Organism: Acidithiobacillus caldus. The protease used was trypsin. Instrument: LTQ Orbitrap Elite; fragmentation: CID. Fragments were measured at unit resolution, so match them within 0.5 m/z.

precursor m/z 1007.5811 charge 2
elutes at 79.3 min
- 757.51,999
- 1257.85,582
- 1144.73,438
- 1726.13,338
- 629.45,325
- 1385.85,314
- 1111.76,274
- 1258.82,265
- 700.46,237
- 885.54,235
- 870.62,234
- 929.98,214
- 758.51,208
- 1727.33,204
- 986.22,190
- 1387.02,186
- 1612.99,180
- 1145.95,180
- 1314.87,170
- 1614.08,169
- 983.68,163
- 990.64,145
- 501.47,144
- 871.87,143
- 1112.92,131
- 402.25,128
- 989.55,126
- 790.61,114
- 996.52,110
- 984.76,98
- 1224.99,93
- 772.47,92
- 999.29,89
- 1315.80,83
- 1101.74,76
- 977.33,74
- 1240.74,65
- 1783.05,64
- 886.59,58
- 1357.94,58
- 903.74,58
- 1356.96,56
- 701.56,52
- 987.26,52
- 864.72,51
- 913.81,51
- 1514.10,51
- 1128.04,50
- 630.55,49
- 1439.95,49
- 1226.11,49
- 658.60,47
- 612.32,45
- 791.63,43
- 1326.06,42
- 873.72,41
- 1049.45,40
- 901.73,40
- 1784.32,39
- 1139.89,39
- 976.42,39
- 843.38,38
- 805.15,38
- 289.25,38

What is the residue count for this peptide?
The peptide is 19 residues long.

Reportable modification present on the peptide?
Yes. Mods: carbamylation on the N-terminus.

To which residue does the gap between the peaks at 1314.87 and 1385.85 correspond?
The gap comes to 70.98. The residue that fits is alanine (A), residue mass 71.04.

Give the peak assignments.
y3 +GGR = 289.25 | y4 +L = 402.25 | y5 +V = 501.47 | y6 +Q = 629.45 | y7 +A = 700.46 | y8 +G = 757.51 | y9 +L = 870.62 | y10 +L = 983.68 | y11 +Q = 1111.76 | y12 +L = 1224.99 | y14 +NT = 1439.95 | y18^2 = 929.98 | b8 = 903.74 | b10 +QL = 1144.73 | b11 +L = 1257.85 | b12 +G = 1314.87 | b13 +A = 1385.85 | b14 +Q = 1514.10 | b15 +V = 1612.99 | b16 +L = 1726.13 | b17 +G = 1783.05 | b7-H2O = 772.47 | b8-H2O = 885.54 | b11-NH3 = 1240.74 | a13 = 1357.94 | b7 or y16-H2O^2 = 790.61 | y6 M+1 = 630.55 | y7 M+1 = 701.56 | y8 M+1 = 758.51 | y10 M+1 = 984.76 | y11 M+1 = 1112.92 | y12 M+1 = 1226.11 | b11 M+1 = 1258.82 | b12 M+1 = 1315.80 | b13 M+1 = 1387.02 | b15 M+1 = 1614.08 | b16 M+1 = 1727.33

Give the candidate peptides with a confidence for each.
[+43.0058]-LIFSANTLQLLGAQVLGGR
Estimated confidence: good

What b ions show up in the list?
b8, b10, b11, b12, b13, b14, b15, b16 and b17.

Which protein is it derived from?
Pyridine nucleotide-disulfide oxidoreductase (BAE30_14305, A0A1E7YSF5), residues 382 to 400 (not unique: other genes encoding it, 1).

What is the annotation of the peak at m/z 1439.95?
m/z: 1439.95 | Ion: y14 | Description: the last 14 residues (NTLQLLGAQVLGGR), charge 1+